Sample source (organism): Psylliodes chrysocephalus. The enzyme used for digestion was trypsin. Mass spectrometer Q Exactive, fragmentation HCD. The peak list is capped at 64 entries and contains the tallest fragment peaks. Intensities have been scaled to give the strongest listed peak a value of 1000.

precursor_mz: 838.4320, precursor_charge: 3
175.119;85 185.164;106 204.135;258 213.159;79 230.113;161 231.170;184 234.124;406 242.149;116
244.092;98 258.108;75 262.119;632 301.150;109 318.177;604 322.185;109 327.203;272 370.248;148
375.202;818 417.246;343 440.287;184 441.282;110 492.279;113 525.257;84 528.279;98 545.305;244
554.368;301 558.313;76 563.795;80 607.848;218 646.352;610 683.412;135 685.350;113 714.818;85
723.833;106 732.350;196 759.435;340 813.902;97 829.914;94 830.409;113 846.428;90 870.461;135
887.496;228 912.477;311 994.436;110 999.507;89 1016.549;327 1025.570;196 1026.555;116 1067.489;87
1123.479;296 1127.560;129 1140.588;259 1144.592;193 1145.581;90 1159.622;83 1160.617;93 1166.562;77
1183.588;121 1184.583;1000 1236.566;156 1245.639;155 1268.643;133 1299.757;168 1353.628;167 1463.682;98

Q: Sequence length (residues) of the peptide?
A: 22 amino acid residues.

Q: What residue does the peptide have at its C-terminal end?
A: Residue: lysine (K).

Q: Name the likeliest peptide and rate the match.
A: KIQAIENDLDQTQEQLTQVNGK (0.99)

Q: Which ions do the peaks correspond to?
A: 204.135 y2, 318.177 y3, 417.246 y4, 545.305 y5, 646.352 y6, 759.435 y7, 887.496 y8, 1016.549 y9, 1144.592 y10, 1245.639 y11, 370.248 b3, 441.282 b4, 554.368 b5, 683.412 b6, 912.477 b8, 1025.570 b9, 1140.588 b10, 1268.643 b11, 685.350 b12(2+), 813.902 b14(2+), 301.150 y3-17, 528.279 y5-17, 870.461 y8-17, 999.507 y9-17, 1127.560 y10-17, 563.795 y10-18(2+), 1184.583 y21-17(2+), 230.113 internal QT, 242.149 internal IQ, 244.092 internal EN, 258.108 internal QE

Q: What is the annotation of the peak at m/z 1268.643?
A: The peak at m/z 1268.643 comes from b11, that is, the first 11 residues (KIQAIENDLDQ), charge 1+.

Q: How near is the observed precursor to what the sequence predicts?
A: With a calculated m/z of 838.4329, the error comes to -1.1 ppm.